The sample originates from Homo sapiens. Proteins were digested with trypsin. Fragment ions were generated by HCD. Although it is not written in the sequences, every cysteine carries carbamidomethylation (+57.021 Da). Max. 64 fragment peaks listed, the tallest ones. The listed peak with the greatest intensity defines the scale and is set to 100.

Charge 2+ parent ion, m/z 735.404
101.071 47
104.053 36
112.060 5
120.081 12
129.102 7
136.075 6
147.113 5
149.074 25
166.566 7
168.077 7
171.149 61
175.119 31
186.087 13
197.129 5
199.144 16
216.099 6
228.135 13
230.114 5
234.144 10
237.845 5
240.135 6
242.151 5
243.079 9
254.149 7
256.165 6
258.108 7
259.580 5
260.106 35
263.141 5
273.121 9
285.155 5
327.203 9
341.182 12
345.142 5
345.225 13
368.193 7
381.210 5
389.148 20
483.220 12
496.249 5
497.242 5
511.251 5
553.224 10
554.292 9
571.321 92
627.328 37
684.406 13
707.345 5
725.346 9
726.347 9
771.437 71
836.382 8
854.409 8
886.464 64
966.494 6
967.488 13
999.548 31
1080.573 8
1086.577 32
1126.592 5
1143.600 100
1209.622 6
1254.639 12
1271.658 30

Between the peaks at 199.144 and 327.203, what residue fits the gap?
A gap of 128.059 fits glutamine (Q), residue mass 128.059.

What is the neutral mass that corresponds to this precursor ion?
Taking the proton mass 1.00728 off the m/z and then multiplying by 2 gives 1468.793 Da.

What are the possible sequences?
VVQGSLDSLPQ[+0.9840]AVR, probability 99%

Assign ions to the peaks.
- Q immonium, 101.071
- a2+, 171.149
- y1+, 175.119
- internal QG, 186.087
- b2+, 199.144
- internal VQ, 228.135
- internal QGS, 273.121
- internal VQG, 285.155
- b3+, 327.203
- y3+, 345.225
- y5-NH3+, 554.292
- y5+, 571.321
- y12-H2O++, 627.328
- y6+, 684.406
- y7+, 771.437
- y8+, 886.464
- y9+, 999.548
- y10+, 1086.577
- y11+, 1143.600
- y12-NH3+, 1254.639
- y12+, 1271.658

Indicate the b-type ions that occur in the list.
b2 and b3.

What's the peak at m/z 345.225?
Identity of m/z 345.225: y3+ - the last 3 residues (AVR), charge 1+.

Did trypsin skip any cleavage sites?
No missed sites.